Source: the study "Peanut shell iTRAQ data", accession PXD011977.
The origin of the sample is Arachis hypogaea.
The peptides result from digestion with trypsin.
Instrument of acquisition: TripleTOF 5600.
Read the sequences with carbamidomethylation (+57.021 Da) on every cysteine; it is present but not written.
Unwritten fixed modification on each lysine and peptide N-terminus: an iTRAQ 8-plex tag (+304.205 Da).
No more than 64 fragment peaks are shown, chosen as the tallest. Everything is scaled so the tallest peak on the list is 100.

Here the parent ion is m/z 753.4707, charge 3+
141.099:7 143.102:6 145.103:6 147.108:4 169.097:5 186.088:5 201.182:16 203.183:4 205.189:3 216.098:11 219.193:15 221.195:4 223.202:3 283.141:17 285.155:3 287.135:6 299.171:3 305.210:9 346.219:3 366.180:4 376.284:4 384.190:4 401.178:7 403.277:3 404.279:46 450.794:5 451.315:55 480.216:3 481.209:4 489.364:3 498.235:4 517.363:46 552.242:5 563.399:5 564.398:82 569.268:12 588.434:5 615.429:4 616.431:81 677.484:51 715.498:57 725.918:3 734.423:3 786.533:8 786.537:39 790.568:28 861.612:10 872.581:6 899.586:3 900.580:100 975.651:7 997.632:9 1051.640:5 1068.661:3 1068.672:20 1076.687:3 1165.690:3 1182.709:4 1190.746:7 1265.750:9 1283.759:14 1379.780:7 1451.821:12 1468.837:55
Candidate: VLVVANPANTNALILK (almost certain)
Mods: only the fixed ones | Elemental formula: C89[13C]14H180N26[15N]2O27 | Mass error: -3.6 ppm | Share of listed intensity explained: 87% | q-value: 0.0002 | Stretches of unproven order: none
What each peak is:
141.099 7 unknown
143.102 6 unknown
145.103 6 unknown
147.108 4 unknown
169.097 5 internal PA
186.088 5 internal AN
201.182 16 unknown
203.183 4 unknown
205.189 3 unknown
216.098 11 internal NT
219.193 15 unknown
221.195 4 unknown
223.202 3 unknown
283.141 17 internal ANP
285.155 3 internal VAN
287.135 6 internal ANT
299.171 3 internal NAL
305.210 9 cleaved tag
346.219 3 unknown
366.180 4 unknown
376.284 4 a1
384.190 4 internal PANT
401.178 7 internal ANTN
403.277 3 unknown
404.279 46 b1
450.794 5 unknown
451.315 55 y1
480.216 3 unknown
481.209 4 unknown
489.364 3 a2
498.235 4 unknown
517.363 46 b2
552.242 5 unknown
563.399 5 unknown
564.398 82 y2
569.268 12 internal PANTNA
588.434 5 a3
615.429 4 unknown
616.431 81 b3
677.484 51 y3
715.498 57 b4
725.918 3 unknown
734.423 3 unknown
786.533 8 unknown
786.537 39 b5
790.568 28 y4
861.612 10 y5
872.581 6 a6
899.586 3 unknown
900.580 100 b6
975.651 7 y6
997.632 9 b7
1051.640 5 b8-NH3
1068.661 3 unknown
1068.672 20 b8
1076.687 3 y7
1165.690 3 b9-NH3
1182.709 4 b9
1190.746 7 y8
1265.750 9 b10-H2O
1283.759 14 b10
1379.780 7 b11-H2O
1451.821 12 b12-NH3
1468.837 55 b12